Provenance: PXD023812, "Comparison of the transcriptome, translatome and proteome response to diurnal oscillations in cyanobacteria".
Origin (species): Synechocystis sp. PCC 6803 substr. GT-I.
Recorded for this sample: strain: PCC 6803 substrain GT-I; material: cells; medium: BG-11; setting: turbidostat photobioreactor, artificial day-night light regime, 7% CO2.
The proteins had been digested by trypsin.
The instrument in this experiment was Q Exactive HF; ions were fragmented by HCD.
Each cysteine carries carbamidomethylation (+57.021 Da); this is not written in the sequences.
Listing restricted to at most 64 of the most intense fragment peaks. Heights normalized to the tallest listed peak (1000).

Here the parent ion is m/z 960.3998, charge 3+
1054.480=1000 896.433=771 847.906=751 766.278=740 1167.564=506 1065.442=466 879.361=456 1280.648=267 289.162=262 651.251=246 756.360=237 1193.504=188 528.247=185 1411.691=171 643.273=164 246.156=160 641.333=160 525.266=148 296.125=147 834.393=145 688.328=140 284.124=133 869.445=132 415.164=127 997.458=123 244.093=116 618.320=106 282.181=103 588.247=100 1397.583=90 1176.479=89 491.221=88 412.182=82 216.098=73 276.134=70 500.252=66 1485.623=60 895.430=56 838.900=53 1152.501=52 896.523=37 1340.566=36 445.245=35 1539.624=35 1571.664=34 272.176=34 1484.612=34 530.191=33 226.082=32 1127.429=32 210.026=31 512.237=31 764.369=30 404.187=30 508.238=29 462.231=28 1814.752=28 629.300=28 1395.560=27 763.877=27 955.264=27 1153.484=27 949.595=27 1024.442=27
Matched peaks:
* 766.28 = y6
* 1065.44 = y8
* 879.36 = y7
* 289.16 = y2
* 651.25 = y5
* 1193.50 = y9
* 525.27 = b5
* 688.33 = b6
* 244.09 = b2
* 282.18 = int. PAL
* 588.25 = y9-H2O++
* 1397.58 = y11
* 1176.48 = y9-NH3
* 491.22 = y4
* 412.18 = b4
* 216.10 = a2
* 1485.62 = y12 isotope
* 1340.57 = y10
* 445.25 = int. PALY
* 1539.62 = b14
* 1484.61 = y12
* 226.08 = b2-H2O
* 404.19 = y3
* 508.24 = b5-NH3
* 1814.75 = b16
* 1395.56 = b12
Top hit: NEPALYSNDFDESGFQWIDCSDNR (0.99)
Mods: only the fixed ones; Formula: C123H171N33O46S; Calculated mass: 2878.1777 Da; Precursor mass error: -0.0 ppm; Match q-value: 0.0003; Source protein: 1,4-alpha-glucan branching enzyme GlgB (glgB, P52981); Position in protein: 638-661; Taxon: Synechocystis sp.; Order not fixed by the main ion series: N1-E2, P3-A4, S7-E12, N23-R24